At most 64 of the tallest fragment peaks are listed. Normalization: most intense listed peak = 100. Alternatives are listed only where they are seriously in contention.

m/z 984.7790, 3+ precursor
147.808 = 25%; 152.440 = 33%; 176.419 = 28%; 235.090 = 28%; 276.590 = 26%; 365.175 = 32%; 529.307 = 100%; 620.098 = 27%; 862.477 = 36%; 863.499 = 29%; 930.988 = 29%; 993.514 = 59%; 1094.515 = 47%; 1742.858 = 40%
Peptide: TSMSDGWGGSMIGTEFSDIMYGIPKER
Conf.: 0.60
Precursor neutral mass: 2951.315 Da
Marked peaks: y4 = 529.307 | y7 = 862.477 | y8 = 993.514 | y15 = 1742.858 | y20 2+ = 1094.515

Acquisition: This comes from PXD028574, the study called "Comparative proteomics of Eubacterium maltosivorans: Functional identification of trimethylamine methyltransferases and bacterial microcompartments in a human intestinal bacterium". organism=Eubacterium maltosivorans. Recorded for this sample: material: cells; medium: basal medium with 2.5 g/L peptone and 2.5 g/L yeast extract; time: late exponential phase. enzyme=trypsin. Fragmentation: HCD; instrument: Orbitrap Exploris 480.